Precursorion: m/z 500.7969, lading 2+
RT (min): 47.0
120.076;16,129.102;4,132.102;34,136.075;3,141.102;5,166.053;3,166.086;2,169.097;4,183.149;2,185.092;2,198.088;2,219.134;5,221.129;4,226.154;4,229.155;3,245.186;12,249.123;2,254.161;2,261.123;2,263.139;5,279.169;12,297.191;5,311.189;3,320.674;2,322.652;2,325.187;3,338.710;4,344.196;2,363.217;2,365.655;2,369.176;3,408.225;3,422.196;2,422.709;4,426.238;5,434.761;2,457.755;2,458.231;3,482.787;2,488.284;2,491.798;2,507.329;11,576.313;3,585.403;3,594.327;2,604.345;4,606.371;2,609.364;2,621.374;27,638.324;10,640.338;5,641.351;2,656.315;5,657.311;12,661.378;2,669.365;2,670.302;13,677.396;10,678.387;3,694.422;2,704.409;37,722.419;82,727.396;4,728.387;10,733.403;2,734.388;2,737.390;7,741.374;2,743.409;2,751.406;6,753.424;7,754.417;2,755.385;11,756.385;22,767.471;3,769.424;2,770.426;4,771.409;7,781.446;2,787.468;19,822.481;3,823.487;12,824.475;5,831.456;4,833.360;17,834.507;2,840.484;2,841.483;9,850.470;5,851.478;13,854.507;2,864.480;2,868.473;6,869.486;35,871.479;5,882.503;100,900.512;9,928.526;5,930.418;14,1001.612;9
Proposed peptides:
1. KPAPLNTFL - likely, 75%
2. PKPANITFL - unlikely, 25%
Different peptides fit this precursor.
Precursor neutral mass: 999.579 Da
Peak annotations under the best match: 132.102 [y1], 226.154 [b2], 279.169 [y2], 297.191 [b3], 311.189 [b6++], 325.187 [int. PLN], 426.238 [b8-H2O++], 507.329 [b5], 594.327 [int. PAPLNT], 604.345 [b6-NH3], 621.374 [b6], 694.422 [a7], 722.419 [b7], 851.478 [b8-H2O], 869.486 [b8]

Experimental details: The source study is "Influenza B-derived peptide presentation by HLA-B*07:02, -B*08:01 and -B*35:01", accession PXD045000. Organism: Homo sapiens. The sample: strain: C1R.B*07:02; material: B-lymphoblastoid cells; genotype: transfected with HLA-B*07:02; treatment: uninfected; extract: HLA class I peptides immunopurified with W6/32 antibody; fraction: pool 3. Data were acquired on peptides that had not been treated with a protease. Spectra from Q Exactive.